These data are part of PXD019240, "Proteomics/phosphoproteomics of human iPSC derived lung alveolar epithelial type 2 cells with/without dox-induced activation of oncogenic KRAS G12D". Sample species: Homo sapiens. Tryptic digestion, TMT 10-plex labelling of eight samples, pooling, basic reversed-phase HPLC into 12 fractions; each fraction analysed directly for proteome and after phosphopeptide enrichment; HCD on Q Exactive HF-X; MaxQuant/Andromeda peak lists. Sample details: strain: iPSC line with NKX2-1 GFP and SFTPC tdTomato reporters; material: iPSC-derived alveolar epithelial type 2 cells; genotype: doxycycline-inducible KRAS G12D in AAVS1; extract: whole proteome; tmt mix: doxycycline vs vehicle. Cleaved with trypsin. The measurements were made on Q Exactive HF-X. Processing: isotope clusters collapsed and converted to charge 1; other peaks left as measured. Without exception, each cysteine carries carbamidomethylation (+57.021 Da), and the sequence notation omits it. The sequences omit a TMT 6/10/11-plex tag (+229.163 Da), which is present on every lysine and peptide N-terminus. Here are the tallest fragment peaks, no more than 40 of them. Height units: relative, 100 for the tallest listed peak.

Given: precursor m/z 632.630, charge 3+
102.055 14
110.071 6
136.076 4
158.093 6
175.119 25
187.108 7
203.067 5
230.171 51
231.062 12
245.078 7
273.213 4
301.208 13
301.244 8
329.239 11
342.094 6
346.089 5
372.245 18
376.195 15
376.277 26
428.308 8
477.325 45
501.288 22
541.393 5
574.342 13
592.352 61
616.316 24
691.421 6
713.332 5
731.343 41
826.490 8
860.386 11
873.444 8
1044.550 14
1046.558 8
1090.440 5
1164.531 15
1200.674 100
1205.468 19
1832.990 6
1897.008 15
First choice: AAEDDEDDDVDTK 0.99
Chemical formula: C71[13C]8H124N16[15N]2O35 | Theoretical neutral mass: 1894.8686 Da | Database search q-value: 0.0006 | From protein: Prothymosin alpha (PTMA, P06454) | Species: Homo sapiens | Observed mass: 1894.868 Da | Residues the ladder does not order: none
Identified fragments:
102.055 14 immonium E
110.071 6 ?
136.076 4 ?
158.093 6 ?
175.119 25 ?
187.108 7 ?
203.067 5 int(DD-CO)
230.171 51 intact tag
231.062 12 int(DD)
245.078 7 int(ED)
273.213 4 a1
301.208 13 b1
301.244 8 ?
329.239 11 ?
342.094 6 ?
346.089 5 int(DDD)
372.245 18 b2
376.195 15 ?
376.277 26 y1
428.308 8 ?
477.325 45 y2
501.288 22 b3
541.393 5 ?
574.342 13 y3-H2O
592.352 61 y3
616.316 24 b4
691.421 6 y4
713.332 5 b5-H2O
731.343 41 b5
826.490 8 ?
860.386 11 b6
873.444 8 ?
1044.550 14 ?
1046.558 8 ?
1090.440 5 b8
1164.531 15 ?
1200.674 100 ?
1205.468 19 b9
1832.990 6 ?
1897.008 15 ?